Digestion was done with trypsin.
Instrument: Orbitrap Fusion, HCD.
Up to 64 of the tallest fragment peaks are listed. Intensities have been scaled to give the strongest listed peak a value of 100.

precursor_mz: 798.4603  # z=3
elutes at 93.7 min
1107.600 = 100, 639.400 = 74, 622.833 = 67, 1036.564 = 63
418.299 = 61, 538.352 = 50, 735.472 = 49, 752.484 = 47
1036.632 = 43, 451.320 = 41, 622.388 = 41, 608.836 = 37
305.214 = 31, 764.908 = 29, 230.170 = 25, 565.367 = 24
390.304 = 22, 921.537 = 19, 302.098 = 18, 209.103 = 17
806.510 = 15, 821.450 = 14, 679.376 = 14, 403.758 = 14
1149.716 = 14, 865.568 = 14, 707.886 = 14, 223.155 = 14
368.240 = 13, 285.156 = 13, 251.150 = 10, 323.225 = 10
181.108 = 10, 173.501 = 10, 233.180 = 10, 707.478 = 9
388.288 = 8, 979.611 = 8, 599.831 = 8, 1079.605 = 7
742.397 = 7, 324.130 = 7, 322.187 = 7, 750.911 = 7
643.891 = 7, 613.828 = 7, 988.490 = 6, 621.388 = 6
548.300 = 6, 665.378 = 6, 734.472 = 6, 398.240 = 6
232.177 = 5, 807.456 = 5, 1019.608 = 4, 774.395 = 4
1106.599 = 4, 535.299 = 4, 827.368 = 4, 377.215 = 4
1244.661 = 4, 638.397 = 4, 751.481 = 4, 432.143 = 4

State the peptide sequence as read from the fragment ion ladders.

A neutral mass of 2392.359 Da follows from the precursor at m/z 798.4603 with charge 3+.

With water plus a proton (19.018) as the starting point, the y ladder from the C-terminus reads:
y1 451.320: +432.302 = K(+304.21)
y2 538.352: +87.032 = S
y3 639.400: +101.048 = T
y4 752.484: +113.084 = L/I
y5 865.568: +113.084 = L/I
y6 979.611: +114.043 = N
y7 1036.632: +57.021 = G
y8 1149.716: +113.084 = L/I
MH+ exceeds the last y ion by 1243.65, corresponding to an unread stretch

The b ladder begins at 1.007 (a proton) and is read from the N-terminus:
b1 418.299: +417.292 = L/I with the terminal +304.21
b2 565.367: +147.068 = F
b3 622.388: +57.021 = G
b4 735.472: +113.084 = L/I
b5 806.510: +71.038 = A
b6 921.537: +115.027 = D
b7 1036.564: +115.027 = D
b8 1107.600: +71.036 = A
b9 1244.661: +137.061 = H

Peptide match (tmtpro)-IFGIADDAHIGNLLTSK(tmtpro); calc. mass 2392.361 Da. These steps cannot tell L from I.

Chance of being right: 0.99
Ion assignments:
181.108: AH-CO internal
209.103: AH internal
223.155: HI-CO internal
251.150: HI internal
285.156: IGN internal
302.098: ADD internal
305.214: tag ion
322.187: AHI internal
324.130: DAH internal
390.304: a1
398.240: IGNL internal
418.299: b1
451.320: y1
538.352: y2
565.367: b2
613.828: b9-H2O^2+
621.388: y3-H2O
622.388: b3
622.833: b9^2+
639.400: y3
643.891: y9^2+
679.376: b10^2+
707.478: a4
707.886: b11^2+
734.472: y4-H2O
735.472: b4
752.484: y4
764.908: b12^2+
806.510: b5
821.450: b13^2+
865.568: y5
921.537: b6
979.611: y6
1019.608: y7-NH3
1036.564: b7
1036.632: y7
1079.605: a8
1107.600: b8
1149.716: y8
1244.661: b9